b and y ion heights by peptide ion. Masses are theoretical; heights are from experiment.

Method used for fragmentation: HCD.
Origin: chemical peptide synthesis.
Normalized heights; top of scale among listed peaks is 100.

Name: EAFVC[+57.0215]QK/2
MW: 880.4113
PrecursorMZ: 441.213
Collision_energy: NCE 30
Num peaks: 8
147.113 44 y1
201.087 12 b2
275.171 11 y2
341.173 19 y5 2+
435.202 100 y3
534.270 61 y4
681.339 45 y5
752.376 10 y6

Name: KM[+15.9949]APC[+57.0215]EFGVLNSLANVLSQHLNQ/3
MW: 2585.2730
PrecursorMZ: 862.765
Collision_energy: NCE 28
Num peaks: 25
147.076 100 y1
261.119 17 y2
276.138 6 b2
347.175 24 b3
469.199 8 b8 2+
511.262 35 y4
518.733 20 b9 2+
575.275 10 b10 2+
632.297 8 b11 2+
639.321 9 y5
675.813 43 b12 2+
726.353 73 y6
732.355 17 b13 2+
733.301 10 b6
767.873 18 b14 2+
824.895 14 b15 2+
839.437 71 y7
874.429 38 b16 2+
880.369 14 b7
937.391 19 b8
1036.459 49 b9
1052.548 44 y9
1123.585 44 y10
1149.543 21 b10
1163.588 10 b21 2+

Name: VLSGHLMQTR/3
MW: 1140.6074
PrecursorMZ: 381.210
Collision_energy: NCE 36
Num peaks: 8
175.119 32 y1
276.167 10 y2
393.208 20 y6 2+
421.719 7 y7 2+
535.266 90 y4
648.350 100 y5
842.430 8 y7
929.462 11 y8

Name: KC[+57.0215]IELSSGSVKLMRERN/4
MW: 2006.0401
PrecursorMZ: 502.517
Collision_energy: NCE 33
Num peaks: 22
133.061 100 y1
266.133 1 b4 2+
289.133 2 b2
289.162 2 y2
378.213 2 y9 3+
397.221 2 y10 3+
402.217 6 b3
409.719 3 y6 2+
426.231 14 y11 3+
473.766 7 y7 2+
523.300 3 y8 2+
531.260 21 b4
531.268 21 b10 2+
566.816 10 y9 2+
595.327 35 y10 2+
626.989 1 y16 3+
638.843 38 y11 2+
644.344 10 b5
682.359 29 y12 2+
731.376 2 b6
738.901 5 y13 2+
803.422 6 y14 2+

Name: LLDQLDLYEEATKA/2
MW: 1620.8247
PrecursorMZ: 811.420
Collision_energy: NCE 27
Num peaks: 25
218.150 24 y2
227.175 62 b2
319.198 19 y3
342.202 32 b3
390.235 23 y4
470.261 44 b4
519.277 23 y5
583.345 21 b5
640.822 4 y11 2+
648.320 29 y6
698.372 19 b6
754.878 4 y13 2+
766.896 2 b13 2+
811.383 73 y7
924.467 30 y8
974.519 5 b8
1039.494 100 y9
1103.562 3 b9
1152.578 54 y10
1232.604 3 b10
1280.637 17 y11
1303.642 3 b11
1395.664 69 y12
1404.689 2 b12
1508.748 5 y13

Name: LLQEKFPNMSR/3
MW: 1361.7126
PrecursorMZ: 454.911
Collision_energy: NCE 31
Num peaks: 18
175.119 6 y1
227.175 10 b2
262.151 5 y2
302.647 8 y5 2+
355.234 1 b3
376.181 3 y6 2+
393.191 7 y3
440.229 7 y7 2+
484.277 1 b4
504.750 4 y8 2+
507.234 9 y4
568.779 8 y9 2+
604.287 100 y5
625.322 14 y10 2+
751.356 41 y6
759.440 2 b6
879.451 18 y7
1008.493 9 y8